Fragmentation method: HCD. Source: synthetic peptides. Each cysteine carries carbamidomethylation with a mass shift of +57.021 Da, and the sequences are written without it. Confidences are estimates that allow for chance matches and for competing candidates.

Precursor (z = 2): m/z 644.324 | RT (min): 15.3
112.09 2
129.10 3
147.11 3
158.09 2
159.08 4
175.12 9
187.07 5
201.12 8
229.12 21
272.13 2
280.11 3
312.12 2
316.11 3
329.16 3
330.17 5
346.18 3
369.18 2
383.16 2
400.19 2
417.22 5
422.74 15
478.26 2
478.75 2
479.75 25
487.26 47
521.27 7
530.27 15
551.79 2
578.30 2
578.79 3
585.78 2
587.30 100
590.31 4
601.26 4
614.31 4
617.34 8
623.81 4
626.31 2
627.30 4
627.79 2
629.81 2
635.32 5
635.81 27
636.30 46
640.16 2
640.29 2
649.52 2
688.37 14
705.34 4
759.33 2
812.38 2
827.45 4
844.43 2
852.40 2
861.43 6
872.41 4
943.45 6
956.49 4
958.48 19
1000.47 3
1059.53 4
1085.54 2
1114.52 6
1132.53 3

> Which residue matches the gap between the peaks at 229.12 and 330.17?
The difference is 101.05, which corresponds to threonine (T), residue mass 101.05.

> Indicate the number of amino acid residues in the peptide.
12 residues in total.

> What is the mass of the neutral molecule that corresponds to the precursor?
Subtract 1.00728 from the m/z and multiply the result by 2: 1286.633 Da.

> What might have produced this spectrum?
VETPGVDKEGEK (very high, 99%)

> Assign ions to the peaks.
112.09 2 none
129.10 3 y1-H2O
147.11 3 y1
158.09 2 none
159.08 4 none
175.12 9 none
187.07 5 none
201.12 8 a2
229.12 21 b2
272.13 2 none
280.11 3 none
312.12 2 none
316.11 3 none
329.16 3 none
330.17 5 b3
346.18 3 none
369.18 2 internal-PGVD
383.16 2 none
400.19 2 none
417.22 5 none
422.74 15 none
478.26 2 none
478.75 2 none
479.75 25 y9++
487.26 47 none
521.27 7 y10-H2O++
530.27 15 y10++
551.79 2 none
578.30 2 none
578.79 3 none
585.78 2 y11-H2O++
587.30 100 none
590.31 4 y5
601.26 4 none
614.31 4 none
617.34 8 none
623.81 4 none
626.31 2 internal-PGVDKE
627.30 4 none
627.79 2 none
629.81 2 none
635.32 5 precursor-H2O++
635.81 27 precursor-NH3++
636.30 46 none
640.16 2 none
640.29 2 none
649.52 2 none
688.37 14 none
705.34 4 y6
759.33 2 none
812.38 2 none
827.45 4 none
844.43 2 none
852.40 2 none
861.43 6 y8
872.41 4 none
943.45 6 none
956.49 4 none
958.48 19 y9
1000.47 3 none
1059.53 4 y10
1085.54 2 none
1114.52 6 none
1132.53 3 none
Likely interfering peptide: DAEERASLAGNR/2 at m/z 644.81, with y1 175.12, b2 187.07, b3 316.11, y3 346.18, y4 417.22, b5 601.26, y6 617.34, y7 688.37, b7 759.33, b8 872.41, b9 943.45, b10 1000.47, b11 1114.52